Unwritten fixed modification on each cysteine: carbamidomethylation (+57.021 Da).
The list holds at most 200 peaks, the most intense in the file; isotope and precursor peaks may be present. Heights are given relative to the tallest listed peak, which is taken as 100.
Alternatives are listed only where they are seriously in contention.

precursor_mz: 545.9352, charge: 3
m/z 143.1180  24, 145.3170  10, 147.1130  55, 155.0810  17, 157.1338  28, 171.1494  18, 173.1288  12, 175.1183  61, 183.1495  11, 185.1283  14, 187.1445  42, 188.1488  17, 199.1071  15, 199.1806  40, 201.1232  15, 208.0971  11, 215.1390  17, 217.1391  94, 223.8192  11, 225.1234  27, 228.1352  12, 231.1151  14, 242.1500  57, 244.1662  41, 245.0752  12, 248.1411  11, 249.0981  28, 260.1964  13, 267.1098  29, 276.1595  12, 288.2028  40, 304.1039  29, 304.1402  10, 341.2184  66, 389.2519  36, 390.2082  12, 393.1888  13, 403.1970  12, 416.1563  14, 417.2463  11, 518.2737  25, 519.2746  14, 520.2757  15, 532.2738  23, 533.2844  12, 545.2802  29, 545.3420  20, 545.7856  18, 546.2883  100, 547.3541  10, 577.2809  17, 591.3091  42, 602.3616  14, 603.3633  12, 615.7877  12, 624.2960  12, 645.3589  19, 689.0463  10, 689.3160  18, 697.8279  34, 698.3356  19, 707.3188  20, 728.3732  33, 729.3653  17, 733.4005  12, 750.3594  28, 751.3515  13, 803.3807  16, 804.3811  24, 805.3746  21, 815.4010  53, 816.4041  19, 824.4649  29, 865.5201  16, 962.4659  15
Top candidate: IQFGNNFSHSDTLR (0.99)
Mods: none; Molecular formula: C71H106N22O23; Monoisotopic mass: 1634.7801 Da; Matched intensity: 29%; Bond coverage: 9 of 13; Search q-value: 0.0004; Taxon: Bos taurus
Peak assignments: {"175.1183": "y1 +R", "288.2028": "y2 +L", "389.2519": "y3 +T", "591.3091": "y5 +SD", "728.3732": "y6 +H", "815.4010": "y7 +S", "962.4659": "y8 +F", "624.2960": "y11 2+ +GNN", "697.8279": "y12 2+ +F", "242.1500": "b2 +IQ", "615.7877": "y11-NH3 2+", "689.3160": "y12-NH3 2+", "225.1234": "b2-NH3", "803.3807": "b7-H2O", "804.3811": "b7-NH3", "698.3356": "y12 2+ isotope", "816.4041": "y7 isotope"}

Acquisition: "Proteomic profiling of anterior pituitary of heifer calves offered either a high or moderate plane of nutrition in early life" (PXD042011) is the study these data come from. Source organism: Bos taurus. Proteolytic enzyme: trypsin. The peptide ions were fragmented by HCD; the mass spectrometer was Q Exactive HF.